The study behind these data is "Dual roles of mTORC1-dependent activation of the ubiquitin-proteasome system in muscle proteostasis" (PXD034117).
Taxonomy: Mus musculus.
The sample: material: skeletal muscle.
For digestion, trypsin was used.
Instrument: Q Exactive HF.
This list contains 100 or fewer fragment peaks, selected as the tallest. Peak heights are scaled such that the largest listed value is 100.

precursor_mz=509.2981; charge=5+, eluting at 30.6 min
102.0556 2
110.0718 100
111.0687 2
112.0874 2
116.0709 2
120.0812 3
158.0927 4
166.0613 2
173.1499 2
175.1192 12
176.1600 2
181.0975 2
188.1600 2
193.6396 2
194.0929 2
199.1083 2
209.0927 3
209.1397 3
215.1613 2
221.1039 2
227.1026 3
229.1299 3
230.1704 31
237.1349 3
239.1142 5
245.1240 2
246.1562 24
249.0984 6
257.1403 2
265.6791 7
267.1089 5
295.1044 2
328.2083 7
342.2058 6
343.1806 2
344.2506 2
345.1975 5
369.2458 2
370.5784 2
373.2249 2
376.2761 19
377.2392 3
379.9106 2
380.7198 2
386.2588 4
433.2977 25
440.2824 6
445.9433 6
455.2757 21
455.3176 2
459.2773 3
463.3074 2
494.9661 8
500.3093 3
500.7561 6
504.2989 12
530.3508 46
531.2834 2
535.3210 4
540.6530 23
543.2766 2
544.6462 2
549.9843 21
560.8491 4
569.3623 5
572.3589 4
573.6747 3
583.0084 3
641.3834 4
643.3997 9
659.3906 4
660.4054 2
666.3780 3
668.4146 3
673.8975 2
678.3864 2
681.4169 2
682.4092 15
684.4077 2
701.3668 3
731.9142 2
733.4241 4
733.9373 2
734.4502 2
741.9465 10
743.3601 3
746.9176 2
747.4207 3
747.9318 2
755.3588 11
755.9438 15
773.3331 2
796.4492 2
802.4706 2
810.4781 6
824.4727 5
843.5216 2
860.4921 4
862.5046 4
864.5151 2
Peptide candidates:
- [TMT6plex]-RAPEPK[TMT6plex]PEFHVHEPGK[TMT6plex] [99%]
Modifications: a TMT 6/10/11-plex tag on the N-terminus, a TMT 6/10/11-plex tag on K6 and a TMT 6/10/11-plex tag on K16
Molecular formula: C108[13C]12H187N28[15N]3O29
Mass error: +4.6 ppm
Order not fixed by the main ion series: A2-E4, P5-K6, P7-E8
Labelled peaks: 102.06: imm(E) | 110.07: imm(H) | 112.09: imm(R-NH3) | 120.08: imm(F) | 193.64: b1++ | 199.11: internal PE-CO | 209.09: internal PE-H2O | 209.14: internal HV-CO | 227.10: internal PE | 230.17: cleaved tag | 237.13: internal HV | 239.11: internal HE-CO | 249.10: internal HE-H2O | 265.68: y3++ | 267.11: internal HE | 342.21: b4++ | 376.28: y1+ | 379.91: b6+++ | 433.30: y2+ | 440.28: b2-NH3+ | 455.28: b8+++ | 455.32: internal PK[TMT6plex] | 504.30: b9+++ | 530.35: y3+ | 549.98: b10+++ | 560.85: b6-NH3++ | 569.36: b6++ | 583.01: b11+++ | 641.38: y4-H2O+ | 659.39: y4+ | 666.38: b4-NH3+ | 673.90: b8-NH3++ | 681.42: internal PEPK[TMT6plex] | 682.41: b8++ | 755.94: b9++ | 796.45: y5+ | 824.47: b10++